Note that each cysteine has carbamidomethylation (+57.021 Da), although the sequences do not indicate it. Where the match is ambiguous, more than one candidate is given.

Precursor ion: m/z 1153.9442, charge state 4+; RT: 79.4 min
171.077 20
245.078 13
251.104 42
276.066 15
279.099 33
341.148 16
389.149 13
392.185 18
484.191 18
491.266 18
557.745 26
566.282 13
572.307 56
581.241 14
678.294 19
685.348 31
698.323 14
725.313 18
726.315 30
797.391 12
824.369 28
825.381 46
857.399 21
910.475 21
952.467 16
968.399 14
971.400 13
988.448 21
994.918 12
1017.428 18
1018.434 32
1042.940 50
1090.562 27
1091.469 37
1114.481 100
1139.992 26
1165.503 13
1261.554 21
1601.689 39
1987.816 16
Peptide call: DYLCDGQEDCEDGSDELDCGPPPPCEPNEFPCGN[+0.9840]GHCALK at M+1
How sure: high
Backbone bonds with an ion: 13 of 39
Organism: Homo sapiens
Measured neutral mass: 4611.748 Da (M+1 peak)
Residues the ladder does not order: D1-Y2, C4-G20, P24-E26, P27-E29, G33-N34, G35-H36, C37-K40
Fragment assignments: 245.078 internal ED | 251.104 a2 | 276.066 internal CD | 279.099 b2 | 341.148 internal EPN | 389.149 internal LCD | 392.185 b3 | 484.191 internal PPCE | 491.266 y4 | 557.745 y10(2+) | 581.241 internal PPPCE | 678.294 internal PPPPCE | 685.348 y6 | 857.399 y8 | 1017.428 y9 | 1018.434 y9 iso1 | 1042.940 y18(2+) | 1091.469 y19(2+) | 1114.481 y10 | 1139.992 y20(2+) | 1261.554 y11 | 1601.689 y14 | 1987.816 y17

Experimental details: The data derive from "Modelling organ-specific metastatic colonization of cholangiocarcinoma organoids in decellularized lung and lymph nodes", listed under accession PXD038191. Taxonomy: Homo sapiens. Decellularized human lung and lymph node extracellular matrix scaffolds were profiled by proteomics to define tissue-specific ECM composition. The scaffolds serve as a model of metastatic colonization by cholangiocarcinoma organoids. This deposit covers the decellularized tissue samples, label-free. Sample details: material: decellularized lung tissue. Enzyme used for proteolysis: trypsin. Fragmentation was carried out by HCD, with Orbitrap Fusion Lumos as the instrument.